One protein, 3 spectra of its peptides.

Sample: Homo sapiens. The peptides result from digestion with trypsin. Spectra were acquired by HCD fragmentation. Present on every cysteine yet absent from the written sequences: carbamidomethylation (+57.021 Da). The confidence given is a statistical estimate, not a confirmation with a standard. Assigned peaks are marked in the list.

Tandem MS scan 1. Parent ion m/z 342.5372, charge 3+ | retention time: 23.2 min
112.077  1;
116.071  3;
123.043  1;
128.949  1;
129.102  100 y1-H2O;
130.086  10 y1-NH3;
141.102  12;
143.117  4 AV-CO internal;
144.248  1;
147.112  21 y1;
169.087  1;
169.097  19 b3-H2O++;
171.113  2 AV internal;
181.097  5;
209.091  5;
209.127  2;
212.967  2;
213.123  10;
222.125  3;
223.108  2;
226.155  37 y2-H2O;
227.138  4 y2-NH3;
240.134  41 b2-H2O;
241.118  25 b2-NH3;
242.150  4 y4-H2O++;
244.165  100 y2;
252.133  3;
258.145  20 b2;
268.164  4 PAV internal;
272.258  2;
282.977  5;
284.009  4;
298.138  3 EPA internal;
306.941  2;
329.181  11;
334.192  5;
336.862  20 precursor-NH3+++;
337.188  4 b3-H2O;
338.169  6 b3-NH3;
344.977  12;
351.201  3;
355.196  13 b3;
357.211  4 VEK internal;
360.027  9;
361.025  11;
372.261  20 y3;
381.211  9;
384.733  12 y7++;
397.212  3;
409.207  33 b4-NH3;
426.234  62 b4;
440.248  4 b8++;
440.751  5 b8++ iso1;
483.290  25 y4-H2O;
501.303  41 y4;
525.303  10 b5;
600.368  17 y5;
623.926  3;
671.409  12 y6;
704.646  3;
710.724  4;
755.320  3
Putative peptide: KEPAVEKPK
Assignment confidence: very high

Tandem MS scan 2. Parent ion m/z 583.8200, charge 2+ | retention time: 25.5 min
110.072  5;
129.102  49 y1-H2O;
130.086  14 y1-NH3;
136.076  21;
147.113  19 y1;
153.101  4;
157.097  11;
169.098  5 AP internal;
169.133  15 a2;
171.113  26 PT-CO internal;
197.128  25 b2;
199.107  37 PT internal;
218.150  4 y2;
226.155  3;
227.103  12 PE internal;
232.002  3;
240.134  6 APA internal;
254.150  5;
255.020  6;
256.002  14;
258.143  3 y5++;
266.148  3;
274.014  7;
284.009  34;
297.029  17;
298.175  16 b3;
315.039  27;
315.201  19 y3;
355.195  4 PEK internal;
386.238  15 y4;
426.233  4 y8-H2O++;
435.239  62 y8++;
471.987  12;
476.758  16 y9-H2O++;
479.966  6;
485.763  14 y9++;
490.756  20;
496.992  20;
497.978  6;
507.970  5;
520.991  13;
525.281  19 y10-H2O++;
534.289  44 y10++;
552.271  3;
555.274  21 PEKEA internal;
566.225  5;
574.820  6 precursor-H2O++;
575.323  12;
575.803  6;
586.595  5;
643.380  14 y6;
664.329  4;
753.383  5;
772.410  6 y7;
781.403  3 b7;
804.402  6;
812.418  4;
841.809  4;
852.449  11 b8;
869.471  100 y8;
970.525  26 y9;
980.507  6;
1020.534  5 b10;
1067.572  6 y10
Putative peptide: VPTPEKEAPAK
Assignment confidence: high

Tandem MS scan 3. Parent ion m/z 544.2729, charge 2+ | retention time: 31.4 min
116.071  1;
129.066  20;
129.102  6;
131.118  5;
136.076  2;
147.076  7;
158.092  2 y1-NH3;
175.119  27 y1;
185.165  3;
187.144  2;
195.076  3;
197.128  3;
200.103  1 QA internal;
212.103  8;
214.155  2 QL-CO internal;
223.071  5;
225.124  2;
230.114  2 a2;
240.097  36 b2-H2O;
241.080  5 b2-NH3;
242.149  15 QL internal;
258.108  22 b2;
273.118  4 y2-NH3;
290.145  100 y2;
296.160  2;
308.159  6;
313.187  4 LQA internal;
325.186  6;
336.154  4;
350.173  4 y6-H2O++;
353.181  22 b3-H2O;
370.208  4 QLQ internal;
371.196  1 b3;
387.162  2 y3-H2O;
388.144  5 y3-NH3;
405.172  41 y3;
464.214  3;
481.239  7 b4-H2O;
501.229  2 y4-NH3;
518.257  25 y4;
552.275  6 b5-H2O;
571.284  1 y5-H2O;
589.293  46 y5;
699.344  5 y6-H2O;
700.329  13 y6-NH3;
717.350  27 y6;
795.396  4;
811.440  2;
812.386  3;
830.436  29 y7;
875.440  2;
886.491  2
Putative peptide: EQLQALN[Deamidated]DR
Assignment confidence: very high

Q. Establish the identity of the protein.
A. Neurofilament heavy polypeptide (NEFH, P12036).

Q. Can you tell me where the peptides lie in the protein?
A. EQLQALNDR (99-107), KEPAVEKPK (878-886), VPTPEKEAPAK (903-913).

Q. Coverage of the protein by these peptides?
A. The sequence coverage is 29 of 1020 residues, equal to 3%.